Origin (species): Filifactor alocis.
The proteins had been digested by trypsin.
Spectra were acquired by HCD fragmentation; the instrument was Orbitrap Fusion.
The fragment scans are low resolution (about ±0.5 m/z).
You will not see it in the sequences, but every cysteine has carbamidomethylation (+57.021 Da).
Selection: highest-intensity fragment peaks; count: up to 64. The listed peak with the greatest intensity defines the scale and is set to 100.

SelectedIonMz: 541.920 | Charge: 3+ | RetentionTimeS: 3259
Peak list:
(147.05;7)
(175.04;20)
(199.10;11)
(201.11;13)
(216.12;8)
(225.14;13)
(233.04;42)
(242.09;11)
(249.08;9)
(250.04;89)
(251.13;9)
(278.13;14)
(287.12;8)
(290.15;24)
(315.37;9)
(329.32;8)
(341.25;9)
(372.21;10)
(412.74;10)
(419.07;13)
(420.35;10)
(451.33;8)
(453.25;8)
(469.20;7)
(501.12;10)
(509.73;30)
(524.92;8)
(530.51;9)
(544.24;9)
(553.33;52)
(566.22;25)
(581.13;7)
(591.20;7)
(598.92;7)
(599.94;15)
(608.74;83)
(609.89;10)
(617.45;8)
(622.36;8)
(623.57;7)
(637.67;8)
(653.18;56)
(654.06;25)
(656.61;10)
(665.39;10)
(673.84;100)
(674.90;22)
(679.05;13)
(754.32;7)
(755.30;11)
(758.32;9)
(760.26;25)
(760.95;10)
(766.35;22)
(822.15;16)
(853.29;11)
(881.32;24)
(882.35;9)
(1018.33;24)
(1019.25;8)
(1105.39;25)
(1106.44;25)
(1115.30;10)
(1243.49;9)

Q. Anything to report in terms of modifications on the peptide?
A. No.

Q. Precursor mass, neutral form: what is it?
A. Take the m/z, subtract 1.00728, multiply what remains by 3, and you get 1622.738 Da.

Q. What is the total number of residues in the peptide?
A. Number of residues: 13.

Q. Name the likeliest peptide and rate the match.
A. NYLQSHDISFEDR
ID confidence: 0.99

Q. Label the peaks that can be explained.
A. y1 = 175.04 | a2 = 250.04 | b2 = 278.13 | y2 = 290.15 | b6 2+ = 372.21 | y3 = 419.07 | y8 2+ = 509.73 | y9-H2O 2+ = 544.24 | y9 2+ = 553.33 | y4 = 566.22 | y10-H2O 2+ or y10-NH3 2+ = 608.74 | y10 2+ = 617.45 | y5 = 653.18 | y5 isotope = 654.06 | y11 2+ = 673.84 | y12 2+ = 755.30 | y6 = 766.35 | y7 = 881.32 | y7 isotope = 882.35 | y8 = 1018.33 | y8 isotope = 1019.25 | y9 = 1105.39

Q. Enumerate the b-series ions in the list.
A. b2 and b6.